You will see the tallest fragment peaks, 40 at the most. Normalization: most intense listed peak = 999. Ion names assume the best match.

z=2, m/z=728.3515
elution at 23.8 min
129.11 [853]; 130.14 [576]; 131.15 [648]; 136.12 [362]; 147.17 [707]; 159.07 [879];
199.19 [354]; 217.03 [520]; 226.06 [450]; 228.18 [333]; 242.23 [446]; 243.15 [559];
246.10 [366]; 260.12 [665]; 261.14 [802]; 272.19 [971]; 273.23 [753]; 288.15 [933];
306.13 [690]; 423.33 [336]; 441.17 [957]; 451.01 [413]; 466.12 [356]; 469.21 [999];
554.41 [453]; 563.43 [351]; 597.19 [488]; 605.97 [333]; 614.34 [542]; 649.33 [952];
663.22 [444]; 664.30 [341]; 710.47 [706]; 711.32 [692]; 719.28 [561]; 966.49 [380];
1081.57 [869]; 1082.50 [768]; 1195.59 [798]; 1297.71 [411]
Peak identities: 649.33 (y10(2+)), 159.07 (b2), 1081.57 (y8), 129.11 (y1-18), 261.14 (y2), 1195.59 (b10), 147.17 (y1), 131.15 (a2), 719.28 (parent-18(2+)), 243.15 (y2-18), 1297.71 (y10), 966.49 (y7), 246.10 (b3), 136.12 (imm. Y), 228.18 (b3-18), 605.97 (y9(2+))
Putative peptide: SASEDC(+57.02)YRLLNK
Estimated probability: 0.99
PTMs: carbamidomethylation on C6
Precursor mass error: +4.2 ppm
Share of listed intensity explained: 41%
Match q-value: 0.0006
Neutral mass: 1454.688 Da

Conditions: The sample was prepared from Sus scrofa domesticus. Sample conditions: strain: Duroc; material: seminal plasma extracellular vesicles; method: nano-LC C18, Orbitrap Fusion Lumos, positive mode, data-dependent acquisition. Digested with trypsin. Tandem mass spectra were obtained by HCD. Low-resolution MS/MS; allow 0.5 m/z on fragment masses.